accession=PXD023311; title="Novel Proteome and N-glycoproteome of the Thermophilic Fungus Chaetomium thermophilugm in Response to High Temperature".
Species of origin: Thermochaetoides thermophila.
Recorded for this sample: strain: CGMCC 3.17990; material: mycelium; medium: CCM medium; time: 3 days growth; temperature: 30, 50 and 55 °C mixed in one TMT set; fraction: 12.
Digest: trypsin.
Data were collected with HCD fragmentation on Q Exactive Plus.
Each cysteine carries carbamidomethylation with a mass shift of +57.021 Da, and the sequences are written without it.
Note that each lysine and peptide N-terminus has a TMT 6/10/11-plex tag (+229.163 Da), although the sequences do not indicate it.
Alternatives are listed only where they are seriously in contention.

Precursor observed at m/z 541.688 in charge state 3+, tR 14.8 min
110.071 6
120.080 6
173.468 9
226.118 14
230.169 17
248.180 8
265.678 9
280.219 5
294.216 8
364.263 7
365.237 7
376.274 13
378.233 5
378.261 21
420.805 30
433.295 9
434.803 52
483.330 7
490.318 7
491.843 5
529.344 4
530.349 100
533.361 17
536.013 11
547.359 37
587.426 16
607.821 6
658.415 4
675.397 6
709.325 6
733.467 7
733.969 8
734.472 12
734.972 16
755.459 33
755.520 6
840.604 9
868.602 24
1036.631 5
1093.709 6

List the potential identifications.
KPALPQPGK (0.99)

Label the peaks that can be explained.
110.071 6 n/a
120.080 6 n/a
173.468 9 n/a
226.118 14 int(PQ)
230.169 17 whole tag
248.180 8 n/a
265.678 9 y3++
280.219 5 n/a
294.216 8 b1++
364.263 7 n/a
365.237 7 n/a
376.274 13 y1+
378.233 5 y5++
378.261 21 b3++
420.805 30 n/a
433.295 9 y2+
434.803 52 b4++
483.330 7 b5++
490.318 7 n/a
491.843 5 n/a
529.344 4 n/a
530.349 100 y3+
533.361 17 n/a
536.013 11 prec-NH3+++
547.359 37 b6++
587.426 16 b1+
607.821 6 n/a
658.415 4 n/a
675.397 6 n/a
709.325 6 n/a
733.467 7 n/a
733.969 8 n/a
734.472 12 n/a
734.972 16 n/a
755.459 33 y5+
755.520 6 b3+
840.604 9 a4+
868.602 24 b4+
1036.631 5 y8+
1093.709 6 b6+

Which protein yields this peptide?
methionine--tRNA ligase (CTHT_0026690, G0S6M0, Chaetomium thermophilum), residues 6 to 14.

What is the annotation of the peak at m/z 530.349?
The peak at m/z 530.349 comes from y3+, that is, the last 3 residues (PGK), charge 1+.